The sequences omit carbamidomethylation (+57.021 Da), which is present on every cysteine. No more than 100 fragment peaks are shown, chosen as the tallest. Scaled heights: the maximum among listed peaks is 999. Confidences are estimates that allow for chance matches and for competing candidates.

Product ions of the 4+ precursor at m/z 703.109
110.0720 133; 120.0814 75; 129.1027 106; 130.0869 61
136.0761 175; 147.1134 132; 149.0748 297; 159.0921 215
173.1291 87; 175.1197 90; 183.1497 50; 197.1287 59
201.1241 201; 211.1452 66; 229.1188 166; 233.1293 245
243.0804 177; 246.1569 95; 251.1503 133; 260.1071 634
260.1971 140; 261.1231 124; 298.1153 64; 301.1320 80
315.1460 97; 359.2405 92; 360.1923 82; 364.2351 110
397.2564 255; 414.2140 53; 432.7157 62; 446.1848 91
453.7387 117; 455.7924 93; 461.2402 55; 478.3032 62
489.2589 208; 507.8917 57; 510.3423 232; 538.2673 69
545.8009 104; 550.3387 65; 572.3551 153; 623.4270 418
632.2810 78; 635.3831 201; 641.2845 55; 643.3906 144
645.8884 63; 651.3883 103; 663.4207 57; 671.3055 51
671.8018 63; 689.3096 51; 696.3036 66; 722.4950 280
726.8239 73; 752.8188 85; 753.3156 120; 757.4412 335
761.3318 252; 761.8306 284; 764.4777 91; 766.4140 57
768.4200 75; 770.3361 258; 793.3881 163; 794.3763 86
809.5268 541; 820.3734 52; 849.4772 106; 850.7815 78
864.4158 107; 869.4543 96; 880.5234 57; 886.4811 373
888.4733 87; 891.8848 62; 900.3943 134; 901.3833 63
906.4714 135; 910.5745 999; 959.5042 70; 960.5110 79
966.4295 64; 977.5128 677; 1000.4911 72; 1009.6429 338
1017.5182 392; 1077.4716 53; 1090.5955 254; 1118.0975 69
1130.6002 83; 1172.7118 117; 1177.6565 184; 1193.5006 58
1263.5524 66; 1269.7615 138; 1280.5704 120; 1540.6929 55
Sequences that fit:
* MQWQNVEHVGDQSPYVTSVILHIK with an M+1 precursor, 0.90
Calculated mass: 2807.4065 Da; Intensity explained: 53%; Bonds covered: 15 of 23; Protein's organism: Homo sapiens; Measured neutral mass: 2808.407 Da (M+1 peak); Order not shown by the fragments: M1-Q2, N5-Q12
Assignments: 110.0720 = imm. H | 129.1027 = y1-H2O+ | 130.0869 = y1-NH3+ | 136.0761 = imm. Y | 147.1134 = y1+ | 159.0921 = imm. W | 173.1291 = internal-VT-CO | 201.1241 = internal-VT | 229.1188 = internal-VE | 233.1293 = internal-PY-CO | 243.0804 = b2-NH3+ | 251.1503 = internal-LH | 260.1071 = b2+ | 260.1971 = y2+ | 261.1231 = internal-PY | 315.1460 = internal-QW | 360.1923 = internal-PYV | 364.2351 = internal-ILH | 397.2564 = y3+ | 446.1848 = b3+ | 455.7924 = y8++ | 461.2402 = internal-PYVT | 510.3423 = y4+ | 623.4270 = y5+ | 635.3831 = y11++ | 722.4950 = y6+ | 726.8239 = b12++ | 761.3318 = b13-H2O++ | 761.8306 = b13-NH3++ | 770.3361 = b13++ | 809.5268 = y7+ | 891.8848 = b15-NH3++ | 900.3943 = b15++ | 910.5745 = y8+ | 1009.6429 = y9+ | 1118.0975 = y20++ | 1172.7118 = y10+ | 1269.7615 = y11+

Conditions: The analysed material came from Homo sapiens. The sample was digested using trypsin. Fragmentation: HCD.